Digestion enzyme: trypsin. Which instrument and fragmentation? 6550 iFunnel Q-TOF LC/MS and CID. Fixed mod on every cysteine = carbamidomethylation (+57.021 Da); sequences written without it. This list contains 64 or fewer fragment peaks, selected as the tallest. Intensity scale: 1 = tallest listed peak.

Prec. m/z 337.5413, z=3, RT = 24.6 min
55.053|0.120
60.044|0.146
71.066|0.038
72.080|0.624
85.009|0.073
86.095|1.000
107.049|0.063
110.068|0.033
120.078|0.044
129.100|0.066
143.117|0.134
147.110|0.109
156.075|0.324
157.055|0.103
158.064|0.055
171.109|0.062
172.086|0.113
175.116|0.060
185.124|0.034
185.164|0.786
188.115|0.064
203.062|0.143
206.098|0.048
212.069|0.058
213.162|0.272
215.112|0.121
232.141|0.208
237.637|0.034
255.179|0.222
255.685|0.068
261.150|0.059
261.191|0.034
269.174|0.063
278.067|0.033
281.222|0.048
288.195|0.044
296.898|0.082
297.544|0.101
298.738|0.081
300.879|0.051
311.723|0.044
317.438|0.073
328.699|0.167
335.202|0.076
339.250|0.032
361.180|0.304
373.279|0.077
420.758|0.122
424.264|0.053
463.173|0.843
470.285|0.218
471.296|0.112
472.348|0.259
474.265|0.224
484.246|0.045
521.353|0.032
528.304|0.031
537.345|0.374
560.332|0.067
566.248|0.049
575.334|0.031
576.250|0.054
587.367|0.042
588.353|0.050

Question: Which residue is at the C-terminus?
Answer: Arginine [R].

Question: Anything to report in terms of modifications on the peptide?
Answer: Negative.

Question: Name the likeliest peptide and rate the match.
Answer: AVRPIIEGR - firm, 99%

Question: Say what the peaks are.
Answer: 72.080 is V immonium, 86.095 is L/I immonium, 143.117 is a2, 171.109 is b2, 172.086 is y3-H2O++, 175.116 is y1, 215.112 is y2-NH3, 232.141 is y2, 237.637 is y4++, 269.174 is b5++, 361.180 is y3, 420.758 is y7++, 424.264 is b4, 470.285 is y8++, 474.265 is y4, 537.345 is b5

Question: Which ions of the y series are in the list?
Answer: y1, y2, y3, y4, y7 and y8.